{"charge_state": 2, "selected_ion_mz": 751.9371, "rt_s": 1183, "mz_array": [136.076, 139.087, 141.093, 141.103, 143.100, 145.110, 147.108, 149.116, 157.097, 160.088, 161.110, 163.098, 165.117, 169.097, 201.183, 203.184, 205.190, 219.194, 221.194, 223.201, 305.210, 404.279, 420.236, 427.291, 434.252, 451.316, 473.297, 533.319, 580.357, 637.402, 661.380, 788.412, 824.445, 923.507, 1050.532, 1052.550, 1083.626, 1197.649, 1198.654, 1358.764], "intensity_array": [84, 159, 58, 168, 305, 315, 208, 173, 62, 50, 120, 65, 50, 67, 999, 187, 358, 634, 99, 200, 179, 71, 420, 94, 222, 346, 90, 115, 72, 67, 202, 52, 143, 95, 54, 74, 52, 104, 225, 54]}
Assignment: [+304.2054]-DLQYVEK[+304.2054] (firm)
Modified residues: an iTRAQ 8-plex tag on the N-terminus and an iTRAQ 8-plex tag on K7; Intensity explained: 25%; From protein: Olfactomedin 1 (A0A3Q1GXN1); Organism: Acanthochromis polyacanthus
Explained peaks:
420.236	b1
451.316	y1
661.380	b3
305.210	intact tag
824.445	b4
533.319	b2
923.507	b5
136.076	imm(Y)
1052.550	b6
580.357	y2
1083.626	y6

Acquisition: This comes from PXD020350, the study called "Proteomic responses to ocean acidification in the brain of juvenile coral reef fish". The biological material was derived from Acanthochromis polyacanthus. Recorded for this sample: material: whole brain; time: juvenile, 5 weeks old; extract: protein, tryptic peptides, SCX fractionated; mixed channels: control and elevated CO2 (short-term, long-term, inter-generational) for sensitive and tolerant parental phenotypes. Proteolysis: trypsin. MS used: Q Exactive HF.